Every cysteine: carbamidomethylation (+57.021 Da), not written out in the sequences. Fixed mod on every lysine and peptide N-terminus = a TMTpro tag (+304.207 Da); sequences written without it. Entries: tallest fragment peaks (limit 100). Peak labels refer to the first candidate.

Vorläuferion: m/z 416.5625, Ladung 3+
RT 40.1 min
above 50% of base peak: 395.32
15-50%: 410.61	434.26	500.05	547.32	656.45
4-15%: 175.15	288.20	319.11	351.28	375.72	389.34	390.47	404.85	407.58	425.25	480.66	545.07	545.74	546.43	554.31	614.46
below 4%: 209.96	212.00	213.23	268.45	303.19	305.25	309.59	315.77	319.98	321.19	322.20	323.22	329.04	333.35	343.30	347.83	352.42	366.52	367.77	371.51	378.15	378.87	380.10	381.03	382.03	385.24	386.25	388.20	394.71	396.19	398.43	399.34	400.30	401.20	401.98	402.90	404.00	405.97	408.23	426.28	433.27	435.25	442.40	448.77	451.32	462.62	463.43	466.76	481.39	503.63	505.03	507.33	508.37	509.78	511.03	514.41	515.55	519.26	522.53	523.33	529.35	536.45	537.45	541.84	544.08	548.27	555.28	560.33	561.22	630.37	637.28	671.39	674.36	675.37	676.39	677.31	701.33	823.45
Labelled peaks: 175.15 [y1]; 288.20 [y2]; 425.25 [y3]; 554.31 [y4]; 701.33 [y5]; 351.28 [y5^2]; 407.58 [y6^2]; 434.26 [b1]; 547.32 [b2]; 410.61 [precursor-18^3]; 426.28 [y3 13C]; 435.25 [b1 13C]; 548.27 [b2 13C]; 555.28 [y4 13C]
Possible sequences:
* EIM[+15.9949]EHIR (prob. 99%)
Molecular formula: C47[13C]7H91N13[15N]2O16S
Theoretical neutral mass: 1246.6664 Da
Mass error: -0.6 ppm
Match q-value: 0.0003
Protein: Small ribosomal subunit protein mS25 (MRPS25, P82663)
Species: Homo sapiens
Stretches of unproven order: none

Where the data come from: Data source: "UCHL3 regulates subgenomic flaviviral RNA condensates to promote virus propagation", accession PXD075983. The sample comes from Homo sapiens. The protein sample was treated with trypsin for digestion. Run on Q Exactive HF, fragmented with CID. Expect fragment mass errors of up to 0.5 m/z.